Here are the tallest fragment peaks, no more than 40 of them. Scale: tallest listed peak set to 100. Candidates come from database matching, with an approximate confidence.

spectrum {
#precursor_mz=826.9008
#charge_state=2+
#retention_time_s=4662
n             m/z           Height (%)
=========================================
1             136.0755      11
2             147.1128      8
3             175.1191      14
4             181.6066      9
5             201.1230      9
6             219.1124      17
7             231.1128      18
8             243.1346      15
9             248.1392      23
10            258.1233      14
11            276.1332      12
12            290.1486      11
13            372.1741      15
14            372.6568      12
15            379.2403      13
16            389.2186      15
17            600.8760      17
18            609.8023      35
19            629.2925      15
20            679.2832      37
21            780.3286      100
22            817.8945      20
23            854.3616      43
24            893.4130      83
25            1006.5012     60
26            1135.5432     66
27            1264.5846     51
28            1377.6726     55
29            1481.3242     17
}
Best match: QFLEELLTTQC[Carbamidomethyl]DR
Est. probability: 0.99
Close rivals: n/a
Intensity explained: 74%
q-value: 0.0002
Marked peaks: y1 at 175.1191, internal LE at 243.1346, a2 at 248.1392, b2-H2O at 258.1233, b2 at 276.1332, y2 at 290.1486, internal LEE at 372.1741, b3 at 389.2186, b5-H2O at 629.2925, y5 at 679.2832, y6 at 780.3286, precursor-H2O++ at 817.8945, y7 at 893.4130, y8 at 1006.5012, y9 at 1135.5432, y10 at 1264.5846, y11 at 1377.6726

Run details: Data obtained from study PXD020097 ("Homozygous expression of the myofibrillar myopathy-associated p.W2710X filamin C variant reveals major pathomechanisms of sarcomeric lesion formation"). Material from Mus musculus was analysed. Peptides were generated by digestion with trypsin. Analysis was carried out on Q Exactive.